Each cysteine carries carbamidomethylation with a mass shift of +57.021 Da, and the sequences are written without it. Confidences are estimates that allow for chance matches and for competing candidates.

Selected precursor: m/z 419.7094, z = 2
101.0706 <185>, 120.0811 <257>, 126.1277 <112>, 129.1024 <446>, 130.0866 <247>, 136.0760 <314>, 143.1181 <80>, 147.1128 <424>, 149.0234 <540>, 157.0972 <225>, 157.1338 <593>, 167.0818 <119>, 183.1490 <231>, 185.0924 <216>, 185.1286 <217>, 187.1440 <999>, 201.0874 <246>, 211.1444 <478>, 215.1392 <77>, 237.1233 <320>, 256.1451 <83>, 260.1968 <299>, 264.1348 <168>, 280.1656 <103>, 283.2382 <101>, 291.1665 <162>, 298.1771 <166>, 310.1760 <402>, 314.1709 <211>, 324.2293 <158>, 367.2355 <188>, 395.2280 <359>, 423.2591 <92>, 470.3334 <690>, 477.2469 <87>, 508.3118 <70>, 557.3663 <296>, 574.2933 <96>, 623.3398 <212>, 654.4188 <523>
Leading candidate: TYPWGSK
Confidence: fairly confident
Monoisotopic mass: 837.4021 Da; Matched intensity: 19%; Bond coverage: 4 of 6; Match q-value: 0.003; Protein match: mannose-6-phosphate isomerase (manA, A0AAE6M811); Location: 13-19
Fragment assignments: 147.1128 y1, 291.1665 y3, 477.2469 y4, 574.2933 y5, 129.1024 y1-H2O, 130.0866 y1-NH3, 237.1233 a2, 136.0760 immonium Y

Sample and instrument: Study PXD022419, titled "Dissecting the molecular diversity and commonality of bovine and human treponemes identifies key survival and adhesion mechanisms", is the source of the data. The sample: material: cell pellet. Protease used: trypsin. Acquired on Q Exactive.